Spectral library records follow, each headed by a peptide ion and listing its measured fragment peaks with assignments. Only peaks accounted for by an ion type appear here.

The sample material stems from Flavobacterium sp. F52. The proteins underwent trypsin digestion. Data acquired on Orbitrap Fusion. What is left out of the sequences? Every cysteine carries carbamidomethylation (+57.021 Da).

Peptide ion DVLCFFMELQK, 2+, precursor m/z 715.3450
    215.106 / 10 = b2
    274.122 / 14 = internal LC
    275.173 / 4 = y2
    280.112 / 5 = internal CF-CO
    308.104 / 4 = internal CF
    310.176 / 9 = b3-H2O
    328.186 / 23 = b3
    374.172 / 5 = internal MEL
    388.256 / 14 = y3
    398.212 / 6 = y6++
    421.190 / 5 = internal LCF
    455.175 / 4 = internal CFF
    488.211 / 9 = b4
    517.295 / 18 = y4
    521.239 / 9 = internal FMEL
    551.754 / 32 = y8++
    555.223 / 8 = internal FFME
    586.211 / 6 = internal CFFM
    608.297 / 29 = y9++
    635.282 / 10 = b5
    648.336 / 50 = y5
    706.832 / 4 = precursor-NH3++
    795.402 / 83 = y6
    942.472 / 100 = y7
    1102.502 / 78 = y8
    1215.593 / 14 = y9
Match probability: 99%

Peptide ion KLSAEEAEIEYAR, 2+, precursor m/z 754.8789
    242.186 / 11 = b2
    312.190 / 7 = b3-NH3
    329.219 / 14 = b3
    330.128 / 14 = internal AEE
    392.191 / 8 = y3-NH3
    400.251 / 24 = b4
    409.218 / 31 = y3
    512.271 / 9 = b5-NH3
    529.297 / 19 = b5
    538.264 / 37 = y4
    630.341 / 8 = a6
    632.300 / 13 = b11++
    634.292 / 11 = y11++
    640.326 / 7 = b6-H2O
    651.343 / 20 = y5
    658.339 / 13 = b6
    690.830 / 11 = y12++
    711.368 / 9 = b7-H2O
    729.373 / 13 = b7
    745.873 / 68 = precursor-H2O++
    746.374 / 100 = precursor-NH3++
    762.371 / 11 = y6-H2O
    780.383 / 30 = y6
    851.424 / 60 = y7
    858.415 / 9 = b8
    980.462 / 35 = y8
    1109.505 / 22 = y9
    1267.573 / 56 = y11
    1380.665 / 11 = y12
Match probability: 99%